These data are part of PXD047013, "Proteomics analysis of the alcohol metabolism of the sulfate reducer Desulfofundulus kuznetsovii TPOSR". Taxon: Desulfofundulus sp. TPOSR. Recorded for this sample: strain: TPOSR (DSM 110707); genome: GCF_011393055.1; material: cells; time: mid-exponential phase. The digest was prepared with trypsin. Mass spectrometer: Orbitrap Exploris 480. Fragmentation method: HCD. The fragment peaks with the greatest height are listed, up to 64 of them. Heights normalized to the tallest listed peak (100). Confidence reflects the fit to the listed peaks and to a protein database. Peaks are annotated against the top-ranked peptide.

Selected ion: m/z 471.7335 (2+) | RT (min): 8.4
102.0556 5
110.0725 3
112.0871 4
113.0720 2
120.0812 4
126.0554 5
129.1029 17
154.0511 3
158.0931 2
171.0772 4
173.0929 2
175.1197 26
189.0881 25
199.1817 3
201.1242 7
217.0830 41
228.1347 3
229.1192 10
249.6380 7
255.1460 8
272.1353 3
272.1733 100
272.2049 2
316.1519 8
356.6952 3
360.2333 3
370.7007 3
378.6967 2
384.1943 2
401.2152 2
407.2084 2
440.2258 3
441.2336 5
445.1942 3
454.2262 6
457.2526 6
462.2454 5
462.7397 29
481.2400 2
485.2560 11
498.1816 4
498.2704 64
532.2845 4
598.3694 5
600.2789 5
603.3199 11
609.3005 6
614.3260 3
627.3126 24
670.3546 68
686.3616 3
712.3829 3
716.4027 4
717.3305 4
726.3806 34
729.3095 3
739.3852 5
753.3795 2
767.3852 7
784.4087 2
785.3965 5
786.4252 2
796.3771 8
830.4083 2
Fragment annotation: y(1) 175.1197 | y(2) 272.1733 | y(3) 401.2152 | y(4) 498.2704 | y(4)++ 249.6380 | y(5) 627.3126 | y(6) 726.3806 | b(2) 217.0830 | b(3) 316.1519 | b(4) 445.1942 | y(1)-NH3 158.0931 | y(2)-NH3 255.1460 | y(4)-NH3 481.2400 | y(5)-H2O 609.3005 | a(2) 189.0881 | internal-EV-CO 201.1242 | internal-EV 229.1192 | imm E 102.0556 | imm R-NH3 112.0871
Sequence: SEVEPEPR
Est. probability: 99%
Runners-up: n/a
PTMs: none | Elemental formula: C39H63N11O16 | Calculated monoisotopic mass: 941.4454 Da | Error: +7.4 ppm | Share of listed intensity explained: 57% | Bonds covered: 6 of 7 | Protein: Alcohol dehydrogenase, class IV (SAMN02745219_01651, A0A1M6G6R9) | Location: 66-73 | Measured neutral mass: 941.452 Da | Cleavage: one end was not made by the enzyme | Order not fixed by the main ion series: S1-E2